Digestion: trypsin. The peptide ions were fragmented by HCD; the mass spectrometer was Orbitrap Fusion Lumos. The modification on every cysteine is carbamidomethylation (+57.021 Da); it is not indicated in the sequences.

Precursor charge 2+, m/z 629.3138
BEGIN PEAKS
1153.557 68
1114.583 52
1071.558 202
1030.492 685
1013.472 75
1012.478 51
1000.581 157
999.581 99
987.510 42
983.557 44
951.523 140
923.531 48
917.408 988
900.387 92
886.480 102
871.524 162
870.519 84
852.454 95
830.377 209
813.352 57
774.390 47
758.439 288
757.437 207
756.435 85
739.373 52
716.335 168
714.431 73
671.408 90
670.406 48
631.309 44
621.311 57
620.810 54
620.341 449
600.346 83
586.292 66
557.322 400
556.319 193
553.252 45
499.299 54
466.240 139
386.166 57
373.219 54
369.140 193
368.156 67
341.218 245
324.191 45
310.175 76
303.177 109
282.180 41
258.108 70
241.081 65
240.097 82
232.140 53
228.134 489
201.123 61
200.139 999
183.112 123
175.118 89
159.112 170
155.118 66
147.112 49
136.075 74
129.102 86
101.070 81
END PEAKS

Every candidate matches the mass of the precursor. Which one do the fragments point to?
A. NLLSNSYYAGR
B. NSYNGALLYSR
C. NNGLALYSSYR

Option A. Per candidate, the matched b and y ions number 10 for A, 1 for B and 1 for C.

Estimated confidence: firm, 99%
Labelled peaks:
Y immonium	136.075
y1	175.118
internal LS-H2O	183.112
a2	200.139
internal LS	201.123
b2	228.134
y2	232.140
y3	303.177
b3-NH3	324.191
b3	341.218
y4	466.240
y6	716.335
y7-NH3	813.352
y7	830.377
y8-NH3	900.387
y8	917.408
y9-H2O	1012.478
y9-NH3	1013.472
y9	1030.492